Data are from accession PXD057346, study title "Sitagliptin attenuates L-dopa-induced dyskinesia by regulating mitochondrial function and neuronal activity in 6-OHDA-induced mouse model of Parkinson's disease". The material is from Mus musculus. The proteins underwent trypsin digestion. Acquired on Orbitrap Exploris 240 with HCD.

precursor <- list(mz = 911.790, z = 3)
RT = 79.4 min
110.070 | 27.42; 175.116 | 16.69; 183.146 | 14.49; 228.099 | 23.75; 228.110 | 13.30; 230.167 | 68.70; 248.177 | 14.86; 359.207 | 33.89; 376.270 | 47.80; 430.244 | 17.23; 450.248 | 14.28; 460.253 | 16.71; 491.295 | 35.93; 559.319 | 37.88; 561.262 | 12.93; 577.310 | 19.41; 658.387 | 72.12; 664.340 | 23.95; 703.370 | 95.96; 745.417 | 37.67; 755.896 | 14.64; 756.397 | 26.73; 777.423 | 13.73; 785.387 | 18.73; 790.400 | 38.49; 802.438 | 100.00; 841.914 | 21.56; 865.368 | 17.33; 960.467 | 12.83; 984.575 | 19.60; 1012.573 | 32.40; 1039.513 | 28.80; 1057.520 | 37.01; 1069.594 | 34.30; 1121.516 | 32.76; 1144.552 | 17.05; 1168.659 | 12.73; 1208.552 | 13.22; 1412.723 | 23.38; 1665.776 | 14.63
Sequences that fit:
#1 [+229.1629]-ETVVSGPLGVEDISPSM[+15.9949]SPDDK[+229.1629] | confident
Mods: a TMT 6/10/11-plex tag on the N-terminus, oxidation on M17 and a TMT 6/10/11-plex tag on K22
Formula: C111[13C]8H195N25[15N]2O43S
Explained intensity: 71%
Cleavages seen: 16 of 21
Order not fixed by the main ion series: P7-L8, E11-D12, P15-M17, P19-D20
Peak labels:
110.070 | 27.42 = ?; 175.116 | 16.69 = ?; 183.146 | 14.49 = ?; 228.099 | 23.75 = ?; 228.110 | 13.30 = ?; 230.167 | 68.70 = tag ion; 248.177 | 14.86 = ?; 359.207 | 33.89 = b1; 376.270 | 47.80 = y1; 430.244 | 17.23 = ?; 450.248 | 14.28 = ?; 460.253 | 16.71 = b2; 491.295 | 35.93 = y2; 559.319 | 37.88 = b3; 561.262 | 12.93 = y8^2; 577.310 | 19.41 = ?; 658.387 | 72.12 = b4; 664.340 | 23.95 = ?; 703.370 | 95.96 = y4; 745.417 | 37.67 = b5; 755.896 | 14.64 = ?; 756.397 | 26.73 = ?; 777.423 | 13.73 = ?; 785.387 | 18.73 = ?; 790.400 | 38.49 = y5; 802.438 | 100.00 = b6; 841.914 | 21.56 = ?; 865.368 | 17.33 = ?; 960.467 | 12.83 = y7-CH4SO; 984.575 | 19.60 = a8; 1012.573 | 32.40 = b8; 1039.513 | 28.80 = ?; 1057.520 | 37.01 = y8-CH4SO; 1069.594 | 34.30 = b9; 1121.516 | 32.76 = y8; 1144.552 | 17.05 = y9-CH4SO; 1168.659 | 12.73 = b10; 1208.552 | 13.22 = y9; 1412.723 | 23.38 = b12; 1665.776 | 14.63 = ?